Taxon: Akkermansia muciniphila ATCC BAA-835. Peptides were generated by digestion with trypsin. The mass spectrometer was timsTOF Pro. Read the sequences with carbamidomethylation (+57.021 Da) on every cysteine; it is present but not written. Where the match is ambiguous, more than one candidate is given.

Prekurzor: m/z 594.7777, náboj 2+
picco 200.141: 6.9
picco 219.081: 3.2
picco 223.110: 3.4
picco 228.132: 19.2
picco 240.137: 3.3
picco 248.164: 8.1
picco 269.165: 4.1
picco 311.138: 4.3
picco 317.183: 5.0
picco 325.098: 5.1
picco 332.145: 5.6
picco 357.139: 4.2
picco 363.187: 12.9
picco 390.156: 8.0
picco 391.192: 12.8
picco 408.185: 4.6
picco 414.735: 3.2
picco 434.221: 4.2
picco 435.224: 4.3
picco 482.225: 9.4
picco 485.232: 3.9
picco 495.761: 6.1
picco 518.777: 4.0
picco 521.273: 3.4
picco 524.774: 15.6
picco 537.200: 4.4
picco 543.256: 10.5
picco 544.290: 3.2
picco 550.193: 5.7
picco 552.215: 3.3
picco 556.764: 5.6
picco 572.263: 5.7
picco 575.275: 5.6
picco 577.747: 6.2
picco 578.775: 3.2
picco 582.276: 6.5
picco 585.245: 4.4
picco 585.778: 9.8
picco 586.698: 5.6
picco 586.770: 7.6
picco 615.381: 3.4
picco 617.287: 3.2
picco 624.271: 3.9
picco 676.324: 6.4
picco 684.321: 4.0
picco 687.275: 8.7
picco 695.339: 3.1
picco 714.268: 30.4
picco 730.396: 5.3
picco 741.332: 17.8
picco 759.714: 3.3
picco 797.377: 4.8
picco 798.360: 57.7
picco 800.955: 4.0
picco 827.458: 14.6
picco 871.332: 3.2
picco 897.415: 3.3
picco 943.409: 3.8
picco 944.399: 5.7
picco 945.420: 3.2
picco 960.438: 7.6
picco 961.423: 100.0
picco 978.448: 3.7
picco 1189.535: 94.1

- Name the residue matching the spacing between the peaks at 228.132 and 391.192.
  The peaks are 163.060 apart, matching tyrosine (Y) with residue mass 163.063.

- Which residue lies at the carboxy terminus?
  Lysine, i.e. K.

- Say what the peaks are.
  [(248.164, "y2 +TK"), (363.187, "y3 +N(+0.98)"), (434.221, "y4 +A"), (684.321, "y6 +SY"), (741.332, "y7 +G"), (798.360, "y8 +G"), (961.423, "y9 +Y"), (228.132, "b2 +NI"), (391.192, "b3 +Y"), (943.409, "y9-18"), (944.399, "y9-17"), (200.141, "a2"), (585.778, "precursor-18(2+)")]

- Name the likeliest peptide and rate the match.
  {"NIYGGSYAN(+0.98)TK": "98%"}

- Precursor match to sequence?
  Expected m/z 594.7802; deviation -4.2 ppm.